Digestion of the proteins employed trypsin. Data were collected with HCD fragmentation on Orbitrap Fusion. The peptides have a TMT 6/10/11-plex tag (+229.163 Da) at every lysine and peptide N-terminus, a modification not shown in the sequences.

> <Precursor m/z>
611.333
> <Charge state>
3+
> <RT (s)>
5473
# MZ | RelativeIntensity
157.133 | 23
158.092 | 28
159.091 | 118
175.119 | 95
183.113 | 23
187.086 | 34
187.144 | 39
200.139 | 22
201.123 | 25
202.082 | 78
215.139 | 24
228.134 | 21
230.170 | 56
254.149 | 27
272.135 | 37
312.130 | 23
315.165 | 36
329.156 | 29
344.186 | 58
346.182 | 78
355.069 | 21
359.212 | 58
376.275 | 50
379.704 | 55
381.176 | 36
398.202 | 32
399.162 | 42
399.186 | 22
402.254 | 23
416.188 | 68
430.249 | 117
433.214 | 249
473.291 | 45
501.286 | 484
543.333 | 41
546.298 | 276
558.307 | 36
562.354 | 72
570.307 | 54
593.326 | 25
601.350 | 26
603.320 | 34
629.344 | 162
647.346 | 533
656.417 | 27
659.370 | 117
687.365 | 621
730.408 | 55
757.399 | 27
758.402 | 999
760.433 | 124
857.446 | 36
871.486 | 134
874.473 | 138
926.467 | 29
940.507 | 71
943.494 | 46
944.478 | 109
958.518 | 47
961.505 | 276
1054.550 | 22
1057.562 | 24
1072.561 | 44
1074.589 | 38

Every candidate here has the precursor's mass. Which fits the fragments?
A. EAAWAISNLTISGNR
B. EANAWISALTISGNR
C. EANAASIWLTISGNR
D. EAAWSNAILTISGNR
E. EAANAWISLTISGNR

A - EAAWAISNLTISGNR.

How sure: 99%
Marked peaks: y1-17 (158.09); immonium W (159.09); y1 (175.12); internal-IS-18 (183.11); internal-LT-28 (187.14); internal-NL-28 (200.14); internal-IS (201.12); internal-SN (202.08); internal-LT (215.14); internal-NL (228.13); tag ion (230.17); y2-17 (272.14); internal-ISN (315.17); y3-17 (329.16); y3 (346.18); b1 (359.21); a2 (402.25); y4-17 (416.19); b2 (430.25); y4 (433.21); a3 (473.29); b3 (501.29); y5 (546.30); y6 (647.35); a4 (659.37); b4 (687.37); a5 (730.41); b5 (758.40); y7 (760.43); y8-17 (857.45); b6 (871.49); y8 (874.47); b7-18 (940.51); y9-18 (943.49); y9-17 (944.48); b7 (958.52); y9 (961.51); b8-18 (1054.55); y10-17 (1057.56); b8 (1072.56); y10 (1074.59)